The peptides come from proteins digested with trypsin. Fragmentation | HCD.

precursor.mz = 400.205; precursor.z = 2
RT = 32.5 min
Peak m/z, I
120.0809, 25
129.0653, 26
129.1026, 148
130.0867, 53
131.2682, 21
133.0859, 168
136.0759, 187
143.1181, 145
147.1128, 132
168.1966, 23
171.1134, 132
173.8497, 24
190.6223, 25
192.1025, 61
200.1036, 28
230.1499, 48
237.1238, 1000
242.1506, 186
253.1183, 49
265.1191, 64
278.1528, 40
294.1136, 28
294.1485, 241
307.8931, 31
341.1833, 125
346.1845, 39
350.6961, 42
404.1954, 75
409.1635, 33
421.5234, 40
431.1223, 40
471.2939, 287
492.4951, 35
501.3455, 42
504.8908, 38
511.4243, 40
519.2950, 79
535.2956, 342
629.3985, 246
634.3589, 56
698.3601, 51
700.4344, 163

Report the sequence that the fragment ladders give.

The precursor's neutral mass is 798.395 Da, given m/z 400.205 and charge 2+.

y ladder as read from the C-terminus, with water plus a proton (19.018) as the base:
y1 147.1128: +128.0950 = K
y2 294.1485: +147.0357 = M(+15.99)
y4 535.2956: +241.1471 = possibly L/I + Q
y5 698.3601: +163.0645 = Y
Subtracting the last y ion from MH+: 101.04 = T

Reading, N- to C-terminus: TY<gap 241.1471>M(+15.99)K (unresolved stretches are given as masses).

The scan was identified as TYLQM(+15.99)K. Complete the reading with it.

241.1471 = LQ (calculated 241.143)
Total: 798.395 Da calculated, 798.395 Da from the precursor.

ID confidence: strong
Annotation: 147.1128 = y1 | 294.1485 = y2 | 535.2956 = y4 | 698.3601 = y5 | 265.1191 = b2 | 129.1026 = y1-H2O | 130.0867 = y1-NH3 | 230.1499 = y2-CH4SO | 404.1954 = y3-H2O | 471.2939 = y4-CH4SO | 634.3589 = y5-CH4SO | 237.1238 = a2 | 242.1506 = int LQ | 136.0759 = immonium Y